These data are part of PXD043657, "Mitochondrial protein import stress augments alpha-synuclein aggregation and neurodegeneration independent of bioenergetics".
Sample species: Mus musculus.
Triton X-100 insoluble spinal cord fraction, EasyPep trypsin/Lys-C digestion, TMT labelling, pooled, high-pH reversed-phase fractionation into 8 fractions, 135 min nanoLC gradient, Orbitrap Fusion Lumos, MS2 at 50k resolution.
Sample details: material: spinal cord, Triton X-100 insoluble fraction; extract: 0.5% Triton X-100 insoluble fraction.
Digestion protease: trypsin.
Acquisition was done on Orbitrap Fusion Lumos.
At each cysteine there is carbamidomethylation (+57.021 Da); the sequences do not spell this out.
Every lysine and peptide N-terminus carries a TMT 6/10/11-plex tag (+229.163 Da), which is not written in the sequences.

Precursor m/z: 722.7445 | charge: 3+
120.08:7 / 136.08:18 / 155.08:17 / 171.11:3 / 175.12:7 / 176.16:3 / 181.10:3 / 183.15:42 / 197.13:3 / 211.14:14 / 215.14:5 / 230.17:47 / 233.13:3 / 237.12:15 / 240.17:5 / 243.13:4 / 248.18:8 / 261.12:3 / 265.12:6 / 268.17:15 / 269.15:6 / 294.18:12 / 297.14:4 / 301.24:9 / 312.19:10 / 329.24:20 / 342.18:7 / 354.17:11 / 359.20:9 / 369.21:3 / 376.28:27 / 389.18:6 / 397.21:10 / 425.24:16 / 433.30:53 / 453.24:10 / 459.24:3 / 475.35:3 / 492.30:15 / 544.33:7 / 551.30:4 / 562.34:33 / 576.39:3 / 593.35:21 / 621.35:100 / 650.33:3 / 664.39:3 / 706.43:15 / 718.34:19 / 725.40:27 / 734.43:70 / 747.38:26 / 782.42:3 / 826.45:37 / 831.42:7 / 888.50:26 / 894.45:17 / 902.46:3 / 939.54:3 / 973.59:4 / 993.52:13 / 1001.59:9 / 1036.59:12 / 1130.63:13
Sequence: VYEIPGLEPITYEGK (prob. 0.99)
Calculated monoisotopic mass: 2165.2026 Da; Precursor error: +4.2 ppm; Matched intensity: 77%; Cleavages seen: 13 of 14; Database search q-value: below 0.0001; Taxon: Mus musculus; Residues the ladder does not order: P5-G6
Fragment ions:
621.35 b(3)
734.43 b(4)
433.30 y(2)
230.17 intact tag
183.15 int. IP-CO
826.45 y(5)
562.34 y(3)
725.40 y(4)
376.28 y(1)
888.50 b(6)
593.35 a(3)
329.24 b(1)
136.08 immonium Y
155.08 int. PG
706.43 a(4)
492.30 b(2)
237.12 int. TY-CO
268.17 int. IPG
211.14 int. IP
1130.63 b(8)
294.18 int. PIT-H2O
1036.59 y(7)
312.19 int. PIT
397.21 int. EIPG
301.24 a(1)
1001.59 b(7)
544.33 y(3)-H2O
265.12 int. TY
215.14 int. IT
243.13 int. EI
973.59 a(7)
171.11 int. GL
939.54 y(6)
197.13 int. IT-H2O